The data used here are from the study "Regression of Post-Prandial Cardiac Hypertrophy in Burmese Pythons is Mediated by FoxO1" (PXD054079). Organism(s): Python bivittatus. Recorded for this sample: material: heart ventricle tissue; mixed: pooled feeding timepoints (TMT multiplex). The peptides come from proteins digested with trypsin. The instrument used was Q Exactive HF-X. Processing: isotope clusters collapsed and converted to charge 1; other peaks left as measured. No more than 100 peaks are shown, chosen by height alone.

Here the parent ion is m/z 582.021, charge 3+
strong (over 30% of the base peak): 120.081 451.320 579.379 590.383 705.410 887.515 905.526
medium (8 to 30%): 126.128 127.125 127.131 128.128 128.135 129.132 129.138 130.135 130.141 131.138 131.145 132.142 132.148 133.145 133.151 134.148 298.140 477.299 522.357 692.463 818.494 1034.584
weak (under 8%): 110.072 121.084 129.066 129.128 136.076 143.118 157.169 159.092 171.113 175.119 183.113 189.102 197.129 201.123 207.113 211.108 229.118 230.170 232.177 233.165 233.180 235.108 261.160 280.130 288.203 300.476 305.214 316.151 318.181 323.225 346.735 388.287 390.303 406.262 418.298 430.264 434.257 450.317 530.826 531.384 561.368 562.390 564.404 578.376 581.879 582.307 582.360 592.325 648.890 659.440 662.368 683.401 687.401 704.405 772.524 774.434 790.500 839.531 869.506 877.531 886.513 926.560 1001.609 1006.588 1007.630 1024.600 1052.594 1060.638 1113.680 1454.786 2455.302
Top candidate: (+304.21)-TAIDLSFLGAK(+304.21), probability 99%
Modifications: a TMTpro tag on the N-terminus and a TMTpro tag on K11
Calculated mass: 1743.0428 Da
Intensity explained: 90%
Cleavages seen: 10 of 10
From protein: F-actin-monooxygenase MICAL3-like (LOC103048923, A0A9F5IF36)
Location: 101-111
Taxon: Python bivittatus
Fragment matches:
- 120.08: F immonium
- 121.08: F immonium+i
- 126.13: tag reporter
- 127.13: tag reporter
- 127.13: tag reporter
- 128.13: tag reporter
- 128.14: tag reporter
- 129.07: internal-GA
- 129.13: tag reporter
- 129.13: tag reporter
- 129.14: tag reporter
- 130.14: tag reporter
- 130.14: tag reporter
- 131.14: tag reporter
- 131.15: tag reporter
- 132.14: tag reporter
- 132.15: tag reporter
- 133.15: tag reporter
- 133.15: tag reporter
- 134.15: tag reporter
- 143.12: internal-LG-CO
- 171.11: internal-LG
- 183.11: internal-LS-H2O
- 201.12: internal-LS
- 207.11: internal-SF-CO
- 229.12: internal-ID
- 233.17: internal-FL-CO
- 235.11: internal-SF
- 261.16: internal-FL
- 298.14: internal-DLS-H2O
- 305.21: intact tag
- 316.15: internal-DLS
- 318.18: internal-FLG
- 346.74: y4^2
- 406.26: b1
- 451.32: y1
- 477.30: b2
- 522.36: y2
- 561.37: y3-H2O
- 562.39: a3
- 579.38: y3
- 590.38: b3
- 687.40: b4-H2O
- 692.46: y4
- 705.41: b4
- 790.50: a5
- 818.49: b5
- 839.53: y5
- 877.53: a6
- 887.52: b6-H2O
- 905.53: b6
- 926.56: y6
- 1024.60: a7
- 1034.58: b7-H2O
- 1052.59: b7